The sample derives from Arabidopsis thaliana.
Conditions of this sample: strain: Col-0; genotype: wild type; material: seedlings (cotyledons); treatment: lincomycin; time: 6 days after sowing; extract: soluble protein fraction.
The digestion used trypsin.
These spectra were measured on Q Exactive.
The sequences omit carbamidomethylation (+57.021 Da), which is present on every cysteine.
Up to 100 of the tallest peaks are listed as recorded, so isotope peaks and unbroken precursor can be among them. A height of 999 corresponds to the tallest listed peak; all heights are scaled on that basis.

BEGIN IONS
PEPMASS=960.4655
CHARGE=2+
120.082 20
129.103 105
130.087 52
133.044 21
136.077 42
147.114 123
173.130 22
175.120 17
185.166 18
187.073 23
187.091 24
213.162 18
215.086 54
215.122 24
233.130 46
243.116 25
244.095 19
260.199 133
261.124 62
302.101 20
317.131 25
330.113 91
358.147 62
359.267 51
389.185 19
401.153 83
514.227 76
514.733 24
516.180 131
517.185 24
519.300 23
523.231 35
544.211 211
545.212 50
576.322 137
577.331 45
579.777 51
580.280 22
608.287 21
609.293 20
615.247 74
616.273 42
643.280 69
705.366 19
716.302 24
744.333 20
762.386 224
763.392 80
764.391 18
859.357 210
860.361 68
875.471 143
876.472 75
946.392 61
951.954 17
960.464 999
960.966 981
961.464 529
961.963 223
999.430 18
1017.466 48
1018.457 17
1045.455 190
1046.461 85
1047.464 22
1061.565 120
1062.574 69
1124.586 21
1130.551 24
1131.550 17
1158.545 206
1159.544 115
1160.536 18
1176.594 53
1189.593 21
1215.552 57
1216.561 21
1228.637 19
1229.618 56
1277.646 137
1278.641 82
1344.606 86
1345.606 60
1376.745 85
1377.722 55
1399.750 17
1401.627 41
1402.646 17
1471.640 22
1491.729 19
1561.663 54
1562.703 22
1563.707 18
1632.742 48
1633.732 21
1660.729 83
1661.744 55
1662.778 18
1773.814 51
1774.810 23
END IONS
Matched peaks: 147.114 -> y1 | 260.199 -> y2 | 359.267 -> y3 | 519.300 -> y4 | 576.322 -> y5 | 705.366 -> y6 | 762.386 -> y7 | 875.471 -> y8 | 1061.565 -> y10 | 1176.594 -> y11 | 1277.646 -> y12 | 1491.729 -> y14 | 261.124 -> b2 | 358.147 -> b3 | 544.211 -> b5 | 643.280 -> b6 | 744.333 -> b7 | 859.357 -> b8 | 946.392 -> b9 | 1045.455 -> b10 | 1158.545 -> b11 | 1215.552 -> b12 | 1344.606 -> b13 | 1401.627 -> b14 | 1561.663 -> b15 | 1660.729 -> b16 | 1773.814 -> b17 | 129.103 -> y1-H2O | 130.087 -> y1-NH3 | 243.116 -> b2-H2O | 233.130 -> a2 | 1017.466 -> a10 | 1130.551 -> a11 | 1632.742 -> a16 | 960.464 -> precursor++ | 185.166 -> internal-VI-CO | 187.073 -> internal-AD | 213.162 -> internal-VI | 244.095 -> internal-GEG | 317.131 -> internal-GCV | 133.044 -> immonium C(cam) | 545.212 -> b5 iso1 | 577.331 -> y5 iso1 | 763.392 -> y7 iso1 | 764.391 -> y7 iso2 | 860.361 -> b8 iso1 | 876.472 -> y8 iso1 | 960.966 -> precursor++ iso1 | 961.464 -> precursor++ iso2 | 961.963 -> precursor++ iso3 | 1046.461 -> b10 iso1 | 1047.464 -> b10 iso2 | 1062.574 -> y10 iso1 | 1131.550 -> a11 iso1 | 1159.544 -> b11 iso1 | 1216.561 -> b12 iso1 | 1278.641 -> y12 iso1 | 1345.606 -> b13 iso1 | 1633.732 -> a16 iso1 | 1661.744 -> b16 iso1 | 1774.810 -> b17 iso1
Top hit: M[+15.9949]LD[-18.0106]ADVTDSVIGEGCVIK, probability 0.85
Modified residues: oxidation on M1 and dehydration on D3 | Elemental formula: C80H134N20O30S2 | Calculated mass: 1918.9016 Da | Precursor error: +7.7 ppm | Intensity explained: 83% | Backbone bonds with an ion: 16 of 17 | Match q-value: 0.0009